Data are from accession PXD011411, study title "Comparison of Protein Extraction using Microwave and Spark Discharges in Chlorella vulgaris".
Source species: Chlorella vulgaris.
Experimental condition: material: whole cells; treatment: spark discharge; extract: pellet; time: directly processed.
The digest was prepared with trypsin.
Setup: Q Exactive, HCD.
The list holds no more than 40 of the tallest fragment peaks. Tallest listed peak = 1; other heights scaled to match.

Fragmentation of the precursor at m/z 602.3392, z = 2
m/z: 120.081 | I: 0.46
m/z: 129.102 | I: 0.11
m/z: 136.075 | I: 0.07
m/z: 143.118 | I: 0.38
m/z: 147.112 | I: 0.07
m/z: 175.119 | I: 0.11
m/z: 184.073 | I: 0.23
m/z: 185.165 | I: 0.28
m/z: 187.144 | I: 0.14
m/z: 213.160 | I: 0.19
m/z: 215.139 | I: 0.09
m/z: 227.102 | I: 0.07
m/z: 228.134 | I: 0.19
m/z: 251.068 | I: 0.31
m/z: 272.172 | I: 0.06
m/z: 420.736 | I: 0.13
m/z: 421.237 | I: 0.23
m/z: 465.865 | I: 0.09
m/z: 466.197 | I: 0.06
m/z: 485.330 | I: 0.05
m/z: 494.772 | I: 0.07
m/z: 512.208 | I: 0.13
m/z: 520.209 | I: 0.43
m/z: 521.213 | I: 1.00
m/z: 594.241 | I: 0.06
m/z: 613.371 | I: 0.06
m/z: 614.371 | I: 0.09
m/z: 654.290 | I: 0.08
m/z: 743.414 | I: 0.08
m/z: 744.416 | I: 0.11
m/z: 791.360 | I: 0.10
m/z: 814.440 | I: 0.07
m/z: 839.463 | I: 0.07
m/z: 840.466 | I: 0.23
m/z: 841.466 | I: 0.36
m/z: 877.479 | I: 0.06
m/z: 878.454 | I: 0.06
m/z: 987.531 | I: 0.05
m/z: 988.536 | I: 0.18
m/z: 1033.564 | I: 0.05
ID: [Carbamidomethyl]-IGVLDANGFIK
Confidence in the match: speculative
Competing matches: none found
Measured neutral mass: 1202.664 Da
Explained peaks:
m/z: 120.081 | I: 0.46 "immonium F"
m/z: 129.102 | I: 0.11 "y1-H2O"
m/z: 136.075 | I: 0.07 "?"
m/z: 143.118 | I: 0.38 "a1"
m/z: 147.112 | I: 0.07 "y1"
m/z: 175.119 | I: 0.11 "?"
m/z: 184.073 | I: 0.23 "?"
m/z: 185.165 | I: 0.28 "?"
m/z: 187.144 | I: 0.14 "?"
m/z: 213.160 | I: 0.19 "?"
m/z: 215.139 | I: 0.09 "?"
m/z: 227.102 | I: 0.07 "?"
m/z: 228.134 | I: 0.19 "b2"
m/z: 251.068 | I: 0.31 "?"
m/z: 272.172 | I: 0.06 "?"
m/z: 420.736 | I: 0.13 "?"
m/z: 421.237 | I: 0.23 "?"
m/z: 465.865 | I: 0.09 "?"
m/z: 466.197 | I: 0.06 "?"
m/z: 485.330 | I: 0.05 "?"
m/z: 494.772 | I: 0.07 "?"
m/z: 512.208 | I: 0.13 "?"
m/z: 520.209 | I: 0.43 "?"
m/z: 521.213 | I: 1.00 "?"
m/z: 594.241 | I: 0.06 "?"
m/z: 613.371 | I: 0.06 "?"
m/z: 614.371 | I: 0.09 "?"
m/z: 654.290 | I: 0.08 "?"
m/z: 743.414 | I: 0.08 "?"
m/z: 744.416 | I: 0.11 "?"
m/z: 791.360 | I: 0.10 "?"
m/z: 814.440 | I: 0.07 "?"
m/z: 839.463 | I: 0.07 "?"
m/z: 840.466 | I: 0.23 "?"
m/z: 841.466 | I: 0.36 "?"
m/z: 877.479 | I: 0.06 "y8"
m/z: 878.454 | I: 0.06 "?"
m/z: 987.531 | I: 0.05 "?"
m/z: 988.536 | I: 0.18 "?"
m/z: 1033.564 | I: 0.05 "y10"